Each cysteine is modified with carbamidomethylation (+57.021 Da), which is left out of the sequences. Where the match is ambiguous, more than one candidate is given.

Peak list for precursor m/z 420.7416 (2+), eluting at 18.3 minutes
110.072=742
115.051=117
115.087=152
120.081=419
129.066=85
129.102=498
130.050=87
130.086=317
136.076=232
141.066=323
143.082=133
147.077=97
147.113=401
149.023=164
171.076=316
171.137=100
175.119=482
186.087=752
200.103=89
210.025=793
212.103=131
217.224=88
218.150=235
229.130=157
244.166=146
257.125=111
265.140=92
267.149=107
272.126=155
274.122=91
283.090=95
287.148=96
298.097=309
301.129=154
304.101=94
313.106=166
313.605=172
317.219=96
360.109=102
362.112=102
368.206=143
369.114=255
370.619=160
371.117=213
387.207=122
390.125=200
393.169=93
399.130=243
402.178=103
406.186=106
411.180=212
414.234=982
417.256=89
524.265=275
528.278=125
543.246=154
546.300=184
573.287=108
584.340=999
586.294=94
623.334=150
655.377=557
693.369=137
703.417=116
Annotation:
immonium H 110.072
y1-H2O 129.102
y1-NH3 130.086
y1 147.113
y2 218.150
b2 298.097
y3 317.219
b3-H2O 393.169
b3 411.180
b4 524.265
b5 623.334
y6 703.417
Best hit: HCLIVAK
How sure: 0.99
Modified residues: only the fixed ones | Chemical formula: C37H65N11O9S | Calculated mass: 839.4687 Da | Explained intensity: 23% | Taxon: Phaffia rhodozyma | Residues whose order the peaks leave open: none

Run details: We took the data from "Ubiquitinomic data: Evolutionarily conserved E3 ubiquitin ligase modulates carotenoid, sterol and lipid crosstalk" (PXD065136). The material is from Phaffia rhodozyma. The sample: strain: CBS 6938; genotype: wild type; material: cells; time: 12 h culture; extract: K-ε-GG ubiquitin remnant peptide enrichment. Proteins were digested with trypsin. The spectra come from Q Exactive HF-X, and fragmentation was by HCD.